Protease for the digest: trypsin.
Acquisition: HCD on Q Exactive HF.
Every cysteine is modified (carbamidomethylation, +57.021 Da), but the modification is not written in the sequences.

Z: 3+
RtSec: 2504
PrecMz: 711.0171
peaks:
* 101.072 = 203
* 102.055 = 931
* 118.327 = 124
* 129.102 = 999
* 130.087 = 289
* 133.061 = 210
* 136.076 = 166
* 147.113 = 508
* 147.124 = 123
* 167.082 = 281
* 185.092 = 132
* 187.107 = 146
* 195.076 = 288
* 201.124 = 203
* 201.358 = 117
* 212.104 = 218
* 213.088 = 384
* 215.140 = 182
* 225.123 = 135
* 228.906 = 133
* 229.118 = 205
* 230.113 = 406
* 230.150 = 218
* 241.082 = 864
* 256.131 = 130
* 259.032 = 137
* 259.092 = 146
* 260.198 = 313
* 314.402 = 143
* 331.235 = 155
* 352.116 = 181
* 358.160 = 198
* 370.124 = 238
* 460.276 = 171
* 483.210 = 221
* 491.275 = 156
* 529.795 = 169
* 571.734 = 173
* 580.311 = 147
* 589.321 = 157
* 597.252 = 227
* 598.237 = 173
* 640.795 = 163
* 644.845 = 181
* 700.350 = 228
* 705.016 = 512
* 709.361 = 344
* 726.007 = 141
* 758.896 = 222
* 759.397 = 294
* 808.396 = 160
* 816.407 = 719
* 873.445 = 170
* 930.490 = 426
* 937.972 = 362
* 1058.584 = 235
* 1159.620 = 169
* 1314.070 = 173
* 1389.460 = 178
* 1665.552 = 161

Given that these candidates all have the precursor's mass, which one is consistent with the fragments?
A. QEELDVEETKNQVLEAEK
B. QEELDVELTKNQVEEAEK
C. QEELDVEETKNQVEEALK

Answer C: QEELDVEETKNQVEEALK. Tally of matched b and y ions: 11 for A, 5 for B and 14 for C.

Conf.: secure
Labelled peaks: 147.113 is y1; 260.198 is y2; 331.235 is y3; 460.276 is y4; 589.321 is y5; 930.490 is y8; 1058.584 is y9; 529.795 is y9(2+); 1159.620 is y10; 580.311 is y10(2+); 644.845 is y11(2+); 709.361 is y12(2+); 758.896 is y13(2+); 816.407 is y14(2+); 129.102 is y1-H2O; 130.087 is y1-NH3; 700.350 is y12-H2O(2+); 241.082 is b2-NH3; 370.124 is b3-NH3; 483.210 is b4-NH3; 597.252 is b5-H2O; 598.237 is b5-NH3; 101.072 is a1; 230.113 is a2; 705.016 is precursor-H2O(3+); 201.124 is int(LD-CO); 229.118 is int(LD); 230.150 is int(TK); 259.092 is int(EE); 358.160 is int(ELD); 102.055 is E immonium; 759.397 is y13(2+) 13C